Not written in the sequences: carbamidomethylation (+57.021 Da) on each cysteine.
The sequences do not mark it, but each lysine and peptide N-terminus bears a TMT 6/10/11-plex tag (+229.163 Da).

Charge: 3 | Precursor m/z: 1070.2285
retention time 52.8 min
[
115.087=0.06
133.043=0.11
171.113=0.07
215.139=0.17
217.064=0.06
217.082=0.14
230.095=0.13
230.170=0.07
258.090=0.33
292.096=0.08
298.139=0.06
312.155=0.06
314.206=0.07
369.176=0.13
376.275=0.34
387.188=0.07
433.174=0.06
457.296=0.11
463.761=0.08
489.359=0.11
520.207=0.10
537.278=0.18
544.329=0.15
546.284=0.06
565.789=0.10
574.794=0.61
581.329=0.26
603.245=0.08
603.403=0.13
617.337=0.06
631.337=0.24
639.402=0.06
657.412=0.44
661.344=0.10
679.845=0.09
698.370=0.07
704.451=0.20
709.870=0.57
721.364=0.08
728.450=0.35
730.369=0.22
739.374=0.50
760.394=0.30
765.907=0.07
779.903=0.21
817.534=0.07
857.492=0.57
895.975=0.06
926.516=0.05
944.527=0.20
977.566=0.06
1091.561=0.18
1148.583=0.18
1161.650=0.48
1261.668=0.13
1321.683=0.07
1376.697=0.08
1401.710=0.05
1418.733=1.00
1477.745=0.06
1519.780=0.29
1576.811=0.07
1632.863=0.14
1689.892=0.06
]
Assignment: NLSIAESM(ox)GLDTVITPCPSCLTNLK
ID confidence: 99%
Mods: oxidation on M8; Elemental formula: C131[13C]8H236N32[15N]2O45S3; Matched intensity: 72%; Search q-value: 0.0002; Observed mass: 3207.664 Da
Identified fragments:
immonium C(cam) 133.043
int(GL) 171.113
int(IT) 215.139
int(ES) 217.082
int(PC-CO) 230.095
cleaved tag 230.170
int(PC) 258.090
int(SM(ox)G) 292.096
int(LSI) 314.206
y1 376.275
int(GLDT) 387.188
int(M(ox)GLD) 433.174
b2 457.296
y2 489.359
b3 544.329
y8 2+ 581.329
y3 603.403
b4-H2O 639.402
b4 657.412
y9 2+ 661.344
y4 704.451
y10 2+ 709.870
b5 728.450
y11 2+ 760.394
y5 817.534
b6 857.492
b7-H2O 926.516
b7 944.527
y6 977.566
b8 1091.561
b9 1148.583
y8 1161.650
b10 1261.668
y9 1321.683
b11 1376.697
y10-NH3 1401.710
y10 1418.733
b12 1477.745
y11 1519.780
b13 1576.811
y12 1632.863
b14 1689.892

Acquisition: The biological material was derived from Oceanidesulfovibrio marinus. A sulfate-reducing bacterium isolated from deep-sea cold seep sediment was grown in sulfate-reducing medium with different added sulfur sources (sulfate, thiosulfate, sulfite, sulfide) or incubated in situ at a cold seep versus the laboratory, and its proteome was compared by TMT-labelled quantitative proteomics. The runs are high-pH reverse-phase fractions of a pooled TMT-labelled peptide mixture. Experimental condition: run type: fraction series; strain: CS1; material: cells. The digestion used trypsin. Instrument: Q Exactive Plus (fragmentation by HCD).